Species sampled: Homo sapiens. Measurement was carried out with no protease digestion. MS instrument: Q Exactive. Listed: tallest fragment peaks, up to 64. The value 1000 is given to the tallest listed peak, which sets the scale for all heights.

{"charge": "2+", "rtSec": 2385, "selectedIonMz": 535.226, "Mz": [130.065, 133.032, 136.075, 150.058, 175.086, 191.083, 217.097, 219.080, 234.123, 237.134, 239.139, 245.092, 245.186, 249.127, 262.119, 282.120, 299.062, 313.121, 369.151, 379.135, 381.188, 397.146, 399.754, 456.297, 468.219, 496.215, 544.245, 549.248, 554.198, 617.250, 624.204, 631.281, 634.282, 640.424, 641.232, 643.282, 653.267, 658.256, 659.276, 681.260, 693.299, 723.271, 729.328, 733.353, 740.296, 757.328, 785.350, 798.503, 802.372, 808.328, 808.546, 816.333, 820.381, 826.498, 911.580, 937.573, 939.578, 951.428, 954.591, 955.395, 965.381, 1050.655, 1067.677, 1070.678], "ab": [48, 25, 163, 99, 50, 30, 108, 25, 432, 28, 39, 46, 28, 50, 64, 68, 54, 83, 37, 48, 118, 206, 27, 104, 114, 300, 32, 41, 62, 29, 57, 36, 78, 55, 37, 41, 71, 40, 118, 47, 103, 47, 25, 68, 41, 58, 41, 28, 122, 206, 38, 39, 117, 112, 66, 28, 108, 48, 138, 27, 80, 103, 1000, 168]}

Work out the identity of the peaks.
150.058 y1, 313.121 y2, 549.248 y4, 693.299 y6, 808.328 y7, 955.395 y8, 262.119 b2, 658.256 b6, 757.328 b7, 245.092 b2-NH3, 641.232 b6-NH3, 740.296 b7-NH3, 234.123 a2, 729.328 a7, 282.120 int(GSH), 381.188 int(GSHV), 397.146 int(DGSH), 136.075 imm Y

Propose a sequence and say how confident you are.
NFDGSHVYM [99%]